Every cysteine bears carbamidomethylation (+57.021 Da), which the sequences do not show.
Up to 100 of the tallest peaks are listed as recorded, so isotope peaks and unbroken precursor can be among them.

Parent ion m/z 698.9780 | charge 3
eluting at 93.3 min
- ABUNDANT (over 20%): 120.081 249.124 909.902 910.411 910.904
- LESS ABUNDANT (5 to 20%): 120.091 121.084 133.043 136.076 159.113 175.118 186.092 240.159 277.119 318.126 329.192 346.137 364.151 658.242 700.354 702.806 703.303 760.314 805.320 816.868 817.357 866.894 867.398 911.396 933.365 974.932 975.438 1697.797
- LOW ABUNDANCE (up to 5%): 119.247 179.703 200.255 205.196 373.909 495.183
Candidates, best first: {"FESVLDREWQFYCCR": "very high, 99%"}
Molecular formula: C93H131N25O27S2
Calculated monoisotopic mass: 2093.9088 Da
Mass error: +1.6 ppm
Explained intensity: 71%
Bonds covered: 10 of 14
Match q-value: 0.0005
Protein match: Dermatopontin (DPT, Q07507)
Location: 120-134
Precursor neutral mass: 2093.912 Da
Specificity: one end was not made by the enzyme
Residues whose order the peaks leave open: F1-E2, R7-W9
Matched peaks:
F immonium	120.08
y13++	909.90
y13++ M+1	910.41
a2+	249.12
b2+	277.12
y9++	702.81
y5+	805.32
y11++	816.87
Y immonium	136.08
y1+	175.12
y9++ M+1	703.30
y10++	760.31
C(cam) immonium	133.04
b3-H2O+	346.14
F immonium M+1	121.08
b3+	364.15
y2-NH3+	318.13
y4+	658.24
y6+	933.37
y3+	495.18

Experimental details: The sample material stems from Homo sapiens. Sample conditions: material: urine; method: Orbitrap Exploris 480, FAIMS 3 compensation voltages, 180 min gradient. Protease used: trypsin. The data were collected using HCD fragmentation.